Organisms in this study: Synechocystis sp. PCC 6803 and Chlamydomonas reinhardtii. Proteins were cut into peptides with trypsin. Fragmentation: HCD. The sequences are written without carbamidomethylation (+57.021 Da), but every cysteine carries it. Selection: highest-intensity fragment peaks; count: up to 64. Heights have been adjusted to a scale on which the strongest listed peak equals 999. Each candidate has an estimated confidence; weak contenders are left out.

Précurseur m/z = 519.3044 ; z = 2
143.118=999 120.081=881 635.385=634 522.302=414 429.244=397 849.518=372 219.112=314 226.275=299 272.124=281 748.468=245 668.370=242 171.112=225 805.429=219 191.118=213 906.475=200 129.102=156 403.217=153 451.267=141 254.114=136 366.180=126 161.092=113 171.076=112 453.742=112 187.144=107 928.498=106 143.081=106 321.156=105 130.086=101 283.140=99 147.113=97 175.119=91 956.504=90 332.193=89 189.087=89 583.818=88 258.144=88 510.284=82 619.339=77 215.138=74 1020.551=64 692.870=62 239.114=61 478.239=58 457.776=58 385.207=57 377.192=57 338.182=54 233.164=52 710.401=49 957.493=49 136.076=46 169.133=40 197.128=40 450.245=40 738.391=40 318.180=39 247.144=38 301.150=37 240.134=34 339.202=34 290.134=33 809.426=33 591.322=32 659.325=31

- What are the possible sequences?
  STTLLALYR, confident

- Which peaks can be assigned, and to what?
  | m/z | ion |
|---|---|
| 175.119 | y1 +R |
| 338.182 | y2 +Y |
| 451.267 | y3 +L |
| 522.302 | y4 +A |
| 635.385 | y5 +L |
| 748.468 | y6 +L |
| 849.518 | y7 +T |
| 189.087 | b2 +ST |
| 290.134 | b3 +T |
| 403.217 | b4 +L |
| 321.156 | y2-NH3 |
| 171.076 | b2-H2O |
| 272.124 | b3-H2O |
| 385.207 | b4-H2O |
| 161.092 | a2 |
| 136.076 | imm. Y |

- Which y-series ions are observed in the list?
  y1, y2, y3, y4, y5, y6 and y7.

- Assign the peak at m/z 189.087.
  m/z 189.087 is due to b2, that is, the first 2 residues (ST), charge 1+.

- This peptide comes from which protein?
  ABC transporter, multidrug resistance associated protein (CHLRE_02g097800v5, A0A2K3E226, Chlamydomonas reinhardtii), residues 1103 to 1111; it is shared, with other genes numbering 1.

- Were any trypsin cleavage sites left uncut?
  There are none.